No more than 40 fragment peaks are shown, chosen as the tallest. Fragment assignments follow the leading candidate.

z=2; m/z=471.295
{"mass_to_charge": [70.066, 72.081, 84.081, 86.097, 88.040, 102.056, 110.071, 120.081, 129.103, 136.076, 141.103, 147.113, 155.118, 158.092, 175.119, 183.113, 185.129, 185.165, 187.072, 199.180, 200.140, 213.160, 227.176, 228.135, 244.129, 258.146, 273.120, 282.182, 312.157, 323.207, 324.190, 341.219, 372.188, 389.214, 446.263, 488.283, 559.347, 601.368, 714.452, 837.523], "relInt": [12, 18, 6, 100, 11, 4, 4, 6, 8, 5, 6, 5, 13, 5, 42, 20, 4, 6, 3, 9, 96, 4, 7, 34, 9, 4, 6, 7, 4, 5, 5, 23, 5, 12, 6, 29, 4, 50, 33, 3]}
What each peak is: 72.081 is Imm-V, 86.097 is Imm-L/I, 88.040 is Imm-D, 158.092 is y_1-NH3, 175.119 is y_1, 185.165 is internal LV-CO, 199.180 is internal LL-CO, 200.140 is a_2, 213.160 is internal LV, 227.176 is internal LL, 228.135 is b_2, 273.120 is y_2-NH3, 323.207 is b_3-H2O, 324.190 is b_3-NH3, 341.219 is b_3, 372.188 is y_3-NH3, 389.214 is y_3, 488.283 is y_4, 601.368 is y_5, 714.452 is y_6
Proposed peptides:
1) NLLLVVDR, probability 99%
Explained intensity: 79%
Backbone bonds with an ion: 5 of 7
Measured neutral mass: 940.575 Da
Residues whose order the peaks leave open: N1-L2, V6-D7

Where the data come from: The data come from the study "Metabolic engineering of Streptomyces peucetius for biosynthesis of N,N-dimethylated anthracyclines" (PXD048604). The analysed material came from Streptomyces peucetius subsp. caesius. Proteolysis: trypsin. Setup: Q Exactive HF, HCD.